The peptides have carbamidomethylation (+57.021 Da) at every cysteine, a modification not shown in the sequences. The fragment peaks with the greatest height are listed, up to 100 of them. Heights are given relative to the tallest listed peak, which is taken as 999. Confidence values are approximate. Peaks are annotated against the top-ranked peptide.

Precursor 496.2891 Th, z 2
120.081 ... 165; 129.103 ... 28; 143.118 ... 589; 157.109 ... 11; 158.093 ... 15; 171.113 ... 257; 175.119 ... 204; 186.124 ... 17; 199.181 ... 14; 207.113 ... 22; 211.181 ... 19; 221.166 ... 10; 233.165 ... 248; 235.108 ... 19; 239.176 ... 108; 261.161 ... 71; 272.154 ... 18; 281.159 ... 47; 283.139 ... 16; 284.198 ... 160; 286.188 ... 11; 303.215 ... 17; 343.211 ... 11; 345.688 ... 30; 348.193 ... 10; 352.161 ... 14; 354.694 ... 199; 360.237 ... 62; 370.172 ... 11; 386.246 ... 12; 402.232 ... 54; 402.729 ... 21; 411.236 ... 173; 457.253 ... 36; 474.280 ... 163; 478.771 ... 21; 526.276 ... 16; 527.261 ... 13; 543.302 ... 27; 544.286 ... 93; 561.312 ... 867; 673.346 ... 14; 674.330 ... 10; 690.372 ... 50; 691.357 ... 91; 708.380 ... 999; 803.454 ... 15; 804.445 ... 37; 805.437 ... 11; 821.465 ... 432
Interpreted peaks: 175.12 y1; 303.22 y2; 360.24 y3; 474.28 y4; 561.31 y5; 281.16 y5++; 708.38 y6; 354.69 y6++; 821.47 y7; 411.24 y7++; 171.11 b2; 284.20 b3; 157.11 y1-H2O; 158.09 y1-NH3; 286.19 y2-NH3; 343.21 y3-NH3; 457.25 y4-NH3; 543.30 y5-H2O; 544.29 y5-NH3; 272.15 y5-H2O++; 690.37 y6-H2O; 691.36 y6-NH3; 345.69 y6-H2O++; 803.45 y7-H2O; 804.45 y7-NH3; 402.23 y7-H2O++; 143.12 a2; 186.12 internal GK; 207.11 internal FS-CO; 233.17 internal LF-CO; 235.11 internal FS; 261.16 internal LF; 348.19 internal LFS; 120.08 imm. F
Proposed peptide: GILFSNGKR - 99%
Mass error: +2.6 ppm | Bonds covered: 7 of 8 | Precursor neutral mass: 990.564 Da | Residues whose order the peaks leave open: G1-I2

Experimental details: Source organism: Homo sapiens. The spectra were recorded with HCD fragmentation.